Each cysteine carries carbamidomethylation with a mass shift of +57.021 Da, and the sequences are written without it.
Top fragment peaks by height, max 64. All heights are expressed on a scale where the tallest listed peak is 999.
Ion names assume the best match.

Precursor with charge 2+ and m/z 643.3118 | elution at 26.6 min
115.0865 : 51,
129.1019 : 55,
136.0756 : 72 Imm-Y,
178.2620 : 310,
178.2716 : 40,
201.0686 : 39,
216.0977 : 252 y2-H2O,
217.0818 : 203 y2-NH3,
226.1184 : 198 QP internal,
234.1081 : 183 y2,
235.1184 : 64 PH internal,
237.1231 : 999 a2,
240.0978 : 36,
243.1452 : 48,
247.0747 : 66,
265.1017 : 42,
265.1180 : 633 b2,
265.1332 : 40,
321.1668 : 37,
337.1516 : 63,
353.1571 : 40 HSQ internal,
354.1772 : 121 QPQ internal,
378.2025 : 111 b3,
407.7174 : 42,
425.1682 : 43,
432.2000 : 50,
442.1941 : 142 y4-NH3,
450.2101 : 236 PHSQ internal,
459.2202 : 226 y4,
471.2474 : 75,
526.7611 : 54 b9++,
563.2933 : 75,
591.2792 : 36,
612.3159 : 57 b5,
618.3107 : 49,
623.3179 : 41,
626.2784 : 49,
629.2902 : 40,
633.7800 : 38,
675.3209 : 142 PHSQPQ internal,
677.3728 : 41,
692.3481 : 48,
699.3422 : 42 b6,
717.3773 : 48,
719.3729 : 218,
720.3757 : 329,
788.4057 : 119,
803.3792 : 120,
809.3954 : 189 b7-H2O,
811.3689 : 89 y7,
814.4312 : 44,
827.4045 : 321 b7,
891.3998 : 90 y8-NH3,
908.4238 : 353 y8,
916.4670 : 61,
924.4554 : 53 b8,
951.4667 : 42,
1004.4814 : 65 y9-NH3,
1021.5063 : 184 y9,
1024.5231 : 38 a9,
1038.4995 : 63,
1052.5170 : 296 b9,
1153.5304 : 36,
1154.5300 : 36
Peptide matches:
1. TYLPHSQPQQS | 0.99
Modified residues: none | Calculated mass: 1284.6099 Da | Precursor error: -0.6 ppm | Explained intensity: 68% | Neutral mass: 1284.609 Da

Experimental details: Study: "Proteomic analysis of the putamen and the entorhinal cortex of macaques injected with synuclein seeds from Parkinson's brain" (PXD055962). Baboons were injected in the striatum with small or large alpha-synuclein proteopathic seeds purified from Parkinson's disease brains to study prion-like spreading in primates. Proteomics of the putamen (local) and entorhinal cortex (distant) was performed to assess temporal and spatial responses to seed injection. The sample: organism: Papio (baboon). Proteins were digested with trypsin. These are HCD spectra acquired on Orbitrap Fusion Lumos.